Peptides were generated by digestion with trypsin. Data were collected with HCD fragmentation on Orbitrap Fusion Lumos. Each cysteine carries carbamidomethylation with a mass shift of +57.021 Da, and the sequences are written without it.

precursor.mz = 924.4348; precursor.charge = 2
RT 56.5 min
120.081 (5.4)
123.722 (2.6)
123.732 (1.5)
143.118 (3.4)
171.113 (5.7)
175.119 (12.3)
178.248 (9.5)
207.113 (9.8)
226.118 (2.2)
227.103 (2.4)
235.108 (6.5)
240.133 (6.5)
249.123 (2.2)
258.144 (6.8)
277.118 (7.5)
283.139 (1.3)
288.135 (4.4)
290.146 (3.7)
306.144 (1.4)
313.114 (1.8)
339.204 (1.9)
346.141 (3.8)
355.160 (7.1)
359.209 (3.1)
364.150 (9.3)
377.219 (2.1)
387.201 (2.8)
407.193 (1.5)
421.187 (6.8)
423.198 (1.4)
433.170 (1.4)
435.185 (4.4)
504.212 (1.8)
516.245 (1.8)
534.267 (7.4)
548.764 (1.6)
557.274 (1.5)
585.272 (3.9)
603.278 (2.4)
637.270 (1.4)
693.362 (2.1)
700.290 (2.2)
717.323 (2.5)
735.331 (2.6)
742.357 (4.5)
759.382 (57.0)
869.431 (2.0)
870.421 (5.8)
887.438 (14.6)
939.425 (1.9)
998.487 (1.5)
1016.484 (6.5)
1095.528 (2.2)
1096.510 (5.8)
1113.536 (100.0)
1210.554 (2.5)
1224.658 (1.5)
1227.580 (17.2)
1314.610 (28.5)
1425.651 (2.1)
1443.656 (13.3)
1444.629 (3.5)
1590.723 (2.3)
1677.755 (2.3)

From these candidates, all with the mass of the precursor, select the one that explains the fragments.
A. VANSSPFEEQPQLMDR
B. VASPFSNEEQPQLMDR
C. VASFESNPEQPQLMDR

Chosen: C (VASFESNPEQPQLMDR). In terms of matched b and y ions, the counts are 10 for A, 12 for B and 16 for C.

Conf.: 0.99
Marked peaks:
| m/z | ion |
|---|---|
| 120.081 | immonium F |
| 143.118 | a2 |
| 171.113 | b2 |
| 175.119 | y1 |
| 207.113 | int. SF-CO |
| 226.118 | int. QP |
| 227.103 | int. PE |
| 235.108 | int. SF |
| 240.133 | b3-H2O |
| 249.123 | int. FE-CO |
| 258.144 | b3 |
| 277.118 | int. FE |
| 288.135 | int. ASF-H2O |
| 290.146 | y2 |
| 306.144 | int. ASF |
| 339.204 | int. PQL |
| 346.141 | int. SFE-H2O |
| 355.160 | int. PEQ |
| 364.150 | int. SFE |
| 387.201 | b4-H2O |
| 421.187 | y3 |
| 435.185 | int. ASFE |
| 516.245 | b5-H2O |
| 534.267 | y4 |
| 548.764 | y9-NH3²⁺ |
| 557.274 | y9²⁺ |
| 585.272 | int. PQLMD |
| 603.278 | b6-H2O |
| 693.362 | int. PEQPQL |
| 717.323 | b7-H2O |
| 735.331 | b7 |
| 742.357 | y6-NH3 |
| 759.382 | y6 |
| 869.431 | y7-H2O |
| 870.421 | y7-NH3 |
| 887.438 | y7 |
| 1016.484 | y8 |
| 1095.528 | y9-H2O |
| 1096.510 | y9-NH3 |
| 1113.536 | y9 |
| 1210.554 | y10-NH3 |
| 1227.580 | y10 |
| 1425.651 | y12-H2O |
| 1443.656 | y12 |
| 1590.723 | y13 |
| 1677.755 | y14 |